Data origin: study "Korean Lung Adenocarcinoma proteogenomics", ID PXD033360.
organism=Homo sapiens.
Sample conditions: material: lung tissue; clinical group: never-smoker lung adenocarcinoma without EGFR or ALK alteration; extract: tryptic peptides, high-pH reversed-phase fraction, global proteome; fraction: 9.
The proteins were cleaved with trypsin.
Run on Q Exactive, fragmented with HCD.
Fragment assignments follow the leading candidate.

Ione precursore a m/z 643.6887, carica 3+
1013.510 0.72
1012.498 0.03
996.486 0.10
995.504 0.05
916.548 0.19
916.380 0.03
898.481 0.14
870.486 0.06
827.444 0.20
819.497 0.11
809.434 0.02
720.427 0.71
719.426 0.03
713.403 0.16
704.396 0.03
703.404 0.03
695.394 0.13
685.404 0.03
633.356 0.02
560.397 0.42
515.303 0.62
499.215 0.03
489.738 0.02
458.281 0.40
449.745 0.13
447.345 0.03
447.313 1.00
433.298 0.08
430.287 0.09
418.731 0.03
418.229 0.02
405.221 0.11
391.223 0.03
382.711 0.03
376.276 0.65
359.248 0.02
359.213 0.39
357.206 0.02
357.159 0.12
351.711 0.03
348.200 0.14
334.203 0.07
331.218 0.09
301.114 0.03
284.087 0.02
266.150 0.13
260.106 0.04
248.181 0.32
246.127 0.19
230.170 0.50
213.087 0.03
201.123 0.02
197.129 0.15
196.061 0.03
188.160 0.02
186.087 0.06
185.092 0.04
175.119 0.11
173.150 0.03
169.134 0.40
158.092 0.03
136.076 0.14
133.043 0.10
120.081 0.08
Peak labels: 133.043 is imm(C(cam)), 158.092 is int. NA-CO, 169.134 is int. PV-CO, 185.092 is int. DP-CO, 186.087 is int. NA, 197.129 is int. PV, 213.087 is int. DP, 230.170 is cleaved tag, 260.106 is int. VC[Carbamidomethyl], 301.114 is int. NAD, 331.218 is a1+, 357.159 is int. PVC[Carbamidomethyl], 359.213 is b1+, 359.248 is y1-NH3+, 376.276 is y1+, 430.287 is a2+, 447.313 is y2+, 458.281 is b2+, 499.215 is int. PTNAD, 515.303 is b3+, 560.397 is y3+, 685.404 is a5+, 695.394 is b5-H2O+, 703.404 is y4-NH3+, 713.403 is b5+, 720.427 is y4+, 809.434 is b6-H2O+, 819.497 is y5+, 827.444 is b6+, 870.486 is a7+, 898.481 is b7+, 916.548 is y6+, 995.504 is b8-H2O+, 996.486 is b8-NH3+, 1013.510 is b8+
Top hit: [TMT6plex]-EVGPTNADPVC[Carbamidomethyl]LAK[TMT6plex] - very high
PTMs: a TMT 6/10/11-plex tag on the N-terminus, carbamidomethylation on C11 and a TMT 6/10/11-plex tag on K14
Precursor error: -0.0 ppm
Explained intensity: 80%
Cleavages seen: 12 of 13
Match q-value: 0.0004
Protein: Ceruloplasmin (CP, P00450)
Species: Homo sapiens
Measured neutral mass: 1928.044 Da
Residues whose order the peaks leave open: P4-T5